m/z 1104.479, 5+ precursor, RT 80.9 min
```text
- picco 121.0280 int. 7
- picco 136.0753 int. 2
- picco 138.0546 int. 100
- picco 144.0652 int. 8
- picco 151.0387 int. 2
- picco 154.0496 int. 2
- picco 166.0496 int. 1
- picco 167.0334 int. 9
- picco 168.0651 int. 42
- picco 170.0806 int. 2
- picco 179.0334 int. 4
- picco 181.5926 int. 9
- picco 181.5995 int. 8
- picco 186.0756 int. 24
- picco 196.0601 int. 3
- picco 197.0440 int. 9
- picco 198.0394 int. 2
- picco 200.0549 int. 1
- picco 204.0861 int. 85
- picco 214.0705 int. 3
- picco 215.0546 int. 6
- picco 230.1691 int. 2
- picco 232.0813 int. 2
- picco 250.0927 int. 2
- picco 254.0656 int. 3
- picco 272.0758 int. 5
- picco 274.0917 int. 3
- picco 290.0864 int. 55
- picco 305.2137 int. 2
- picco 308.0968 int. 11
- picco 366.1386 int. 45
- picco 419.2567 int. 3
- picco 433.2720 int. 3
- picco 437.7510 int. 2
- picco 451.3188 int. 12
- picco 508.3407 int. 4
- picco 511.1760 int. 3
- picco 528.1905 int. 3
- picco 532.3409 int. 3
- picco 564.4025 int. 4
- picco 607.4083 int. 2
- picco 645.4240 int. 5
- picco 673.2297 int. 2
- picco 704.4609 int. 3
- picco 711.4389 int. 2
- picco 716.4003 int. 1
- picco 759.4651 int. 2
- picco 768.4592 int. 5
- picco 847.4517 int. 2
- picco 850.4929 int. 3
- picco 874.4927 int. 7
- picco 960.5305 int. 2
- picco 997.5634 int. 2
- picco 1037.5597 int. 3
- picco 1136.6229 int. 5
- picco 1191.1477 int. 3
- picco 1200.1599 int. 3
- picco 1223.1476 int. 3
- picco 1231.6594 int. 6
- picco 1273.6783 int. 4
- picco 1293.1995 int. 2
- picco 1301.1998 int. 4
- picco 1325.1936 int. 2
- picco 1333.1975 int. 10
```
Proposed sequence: [TMTpro]-NLINDYVSNQTQGM[Oxidation]IK[TMTpro] with an N-glycan of about 3056 Da, composition not settled - 90%
Fragment matches:
```text
- picco 121.0280 int. 7 <?>
- picco 136.0753 int. 2 <imm. Y>
- picco 138.0546 int. 100 <oxonium HexNAc fragment>
- picco 144.0652 int. 8 <oxonium HexNAc fragment>
- picco 151.0387 int. 2 <?>
- picco 154.0496 int. 2 <?>
- picco 166.0496 int. 1 <?>
- picco 167.0334 int. 9 <?>
- picco 168.0651 int. 42 <oxonium HexNAc-2H2O>
- picco 170.0806 int. 2 <?>
- picco 179.0334 int. 4 <?>
- picco 181.5926 int. 9 <?>
- picco 181.5995 int. 8 <?>
- picco 186.0756 int. 24 <oxonium HexNAc-H2O>
- picco 196.0601 int. 3 <?>
- picco 197.0440 int. 9 <?>
- picco 198.0394 int. 2 <?>
- picco 200.0549 int. 1 <?>
- picco 204.0861 int. 85 <oxonium HexNAc>
- picco 214.0705 int. 3 <?>
- picco 215.0546 int. 6 <?>
- picco 230.1691 int. 2 <?>
- picco 232.0813 int. 2 <?>
- picco 250.0927 int. 2 <?>
- picco 254.0656 int. 3 <?>
- picco 272.0758 int. 5 <?>
- picco 274.0917 int. 3 <oxonium NeuAc-H2O>
- picco 290.0864 int. 55 <oxonium NeuGc-H2O>
- picco 305.2137 int. 2 <whole tag>
- picco 308.0968 int. 11 <oxonium NeuGc>
- picco 366.1386 int. 45 <oxonium HexHexNAc>
- picco 419.2567 int. 3 <b1>
- picco 433.2720 int. 3 <?>
- picco 437.7510 int. 2 <?>
- picco 451.3188 int. 12 <y1>
- picco 508.3407 int. 4 <?>
- picco 511.1760 int. 3 <?>
- picco 528.1905 int. 3 <oxonium Hex2HexNAc>
- picco 532.3409 int. 3 <b2>
- picco 564.4025 int. 4 <y2>
- picco 607.4083 int. 2 <?>
- picco 645.4240 int. 5 <b3>
- picco 673.2297 int. 2 <?>
- picco 704.4609 int. 3 <y4-64>
- picco 711.4389 int. 2 <y3>
- picco 716.4003 int. 1 <?>
- picco 759.4651 int. 2 <b4>
- picco 768.4592 int. 5 <y4>
- picco 847.4517 int. 2 <?>
- picco 850.4929 int. 3 <?>
- picco 874.4927 int. 7 <b5>
- picco 960.5305 int. 2 <?>
- picco 997.5634 int. 2 <y6>
- picco 1037.5597 int. 3 <b6>
- picco 1136.6229 int. 5 <b7>
- picco 1191.1477 int. 3 <?>
- picco 1200.1599 int. 3 <?>
- picco 1223.1476 int. 3 <?>
- picco 1231.6594 int. 6 <Y0^2>
- picco 1273.6783 int. 4 <?>
- picco 1293.1995 int. 2 <?>
- picco 1301.1998 int. 4 <?>
- picco 1325.1936 int. 2 <?>
- picco 1333.1975 int. 10 <Y1^2>
```

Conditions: Organism of origin: Mus musculus. Sample conditions: strain: Collaborative Cross strains (mixed in multiplex); material: heart; treatment: fasted 6 hours; extract: Fe-NTA phosphopeptide enrichment; multiplexed samples: male and female mice of 58 Collaborative Cross strains plus pooled reference. The sample was digested using trypsin. The method of fragmentation was HCD.